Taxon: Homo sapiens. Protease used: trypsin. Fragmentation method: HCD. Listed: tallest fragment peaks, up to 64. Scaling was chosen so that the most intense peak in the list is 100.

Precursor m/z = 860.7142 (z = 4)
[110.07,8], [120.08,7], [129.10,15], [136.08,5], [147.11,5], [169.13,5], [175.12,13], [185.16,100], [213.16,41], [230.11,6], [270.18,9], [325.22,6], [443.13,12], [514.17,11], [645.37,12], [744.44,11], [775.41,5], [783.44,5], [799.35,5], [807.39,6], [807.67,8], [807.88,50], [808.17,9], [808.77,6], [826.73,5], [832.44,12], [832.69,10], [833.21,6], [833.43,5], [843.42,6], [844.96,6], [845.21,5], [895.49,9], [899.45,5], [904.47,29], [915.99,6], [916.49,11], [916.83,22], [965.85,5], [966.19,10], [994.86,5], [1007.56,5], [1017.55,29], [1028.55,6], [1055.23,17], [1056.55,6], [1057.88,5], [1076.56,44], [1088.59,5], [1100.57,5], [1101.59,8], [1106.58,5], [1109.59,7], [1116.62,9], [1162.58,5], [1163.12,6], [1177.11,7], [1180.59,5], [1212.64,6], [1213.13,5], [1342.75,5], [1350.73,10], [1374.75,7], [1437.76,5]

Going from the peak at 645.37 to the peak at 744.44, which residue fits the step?
Delta = 99.07; match: valine (V) (residue mass 99.07).

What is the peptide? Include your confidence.
IVGSTSFPVKAYVM(+15.99)LHQKSPHVLC(+57.02)VTQQLR
Confidence: very high
Alternatives: n/a

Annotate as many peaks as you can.
* 175.12 = y(1)
* 645.37 = y(5)
* 744.44 = y(6)
* 904.47 = y(7)
* 1017.55 = y(8)
* 1116.62 = y(9)
* 1350.73 = y(11)
* 1437.76 = y(12)
* 783.44 = y(13)^2
* 915.99 = y(15)^2
* 1177.11 = y(19)^2
* 1212.64 = y(20)^2
* 808.77 = y(20)^3
* 1374.75 = y(23)^2
* 916.83 = y(23)^3
* 965.85 = y(24)^3
* 994.86 = y(25)^3
* 1028.55 = y(26)^3
* 1076.56 = y(28)^3
* 807.67 = y(28)^4
* 1109.59 = y(29)^3
* 832.44 = y(29)^4
* 213.16 = b(2)
* 270.18 = b(3)
* 775.41 = b(21)^3
* 966.19 = b(26)^3
* 1342.75 = y(23)-CH4SO^2
* 185.16 = a(2)
* 230.11 = internal TQ
* 325.22 = internal PVK
* 110.07 = imm H
* 120.08 = imm F
* 136.08 = imm Y
* 832.69 = y(29)^4+i
* 916.49 = y(15)^2+i